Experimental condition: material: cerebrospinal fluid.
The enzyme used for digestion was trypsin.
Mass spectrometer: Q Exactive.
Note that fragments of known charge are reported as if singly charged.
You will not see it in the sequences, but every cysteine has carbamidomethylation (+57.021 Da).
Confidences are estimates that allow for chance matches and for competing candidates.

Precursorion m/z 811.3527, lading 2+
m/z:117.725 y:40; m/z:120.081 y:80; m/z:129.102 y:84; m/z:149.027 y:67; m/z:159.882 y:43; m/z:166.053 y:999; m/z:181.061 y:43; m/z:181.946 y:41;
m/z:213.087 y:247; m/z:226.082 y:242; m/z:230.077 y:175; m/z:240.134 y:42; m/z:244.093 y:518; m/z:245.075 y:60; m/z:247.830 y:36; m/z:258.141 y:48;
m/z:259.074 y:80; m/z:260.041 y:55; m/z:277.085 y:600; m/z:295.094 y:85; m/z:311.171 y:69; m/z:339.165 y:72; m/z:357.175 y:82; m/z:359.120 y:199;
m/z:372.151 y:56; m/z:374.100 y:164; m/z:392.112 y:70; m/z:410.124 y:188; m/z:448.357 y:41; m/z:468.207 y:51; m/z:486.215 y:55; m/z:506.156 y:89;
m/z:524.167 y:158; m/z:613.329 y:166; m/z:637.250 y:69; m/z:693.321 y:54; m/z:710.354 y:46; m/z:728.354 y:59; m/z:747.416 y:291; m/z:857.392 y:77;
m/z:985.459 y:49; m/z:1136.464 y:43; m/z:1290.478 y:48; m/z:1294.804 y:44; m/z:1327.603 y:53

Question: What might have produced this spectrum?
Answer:
  ENIEKNEQINDEM(+15.99), probability 99%

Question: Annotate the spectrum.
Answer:
166.05  y1
295.09  y2
410.12  y3
524.17  y4
637.25  y5
244.09  b2
357.18  b3
486.22  b4
728.35  b6
857.39  b7
985.46  b8
1327.60  b11
277.09  y2-18
392.11  y3-18
506.16  y4-18
226.08  b2-18
339.17  b3-18
468.21  b4-18
710.35  b6-18
230.08  int(ND)
245.08  int(DE)
359.12  int(NDE)
372.15  int(NEQ)

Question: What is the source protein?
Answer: Secretogranin-2 (SCG2, P13521), residues 270 to 282.

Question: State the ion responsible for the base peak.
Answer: Assignment for m/z 166.053: y1, i.e. the last residue (M), charge 1+.

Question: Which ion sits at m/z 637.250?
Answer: m/z 637.250 corresponds to y5, i.e. the last 5 residues (INDEM), charge 1+.

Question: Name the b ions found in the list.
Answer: b2, b3, b4, b6, b7, b8 and b11.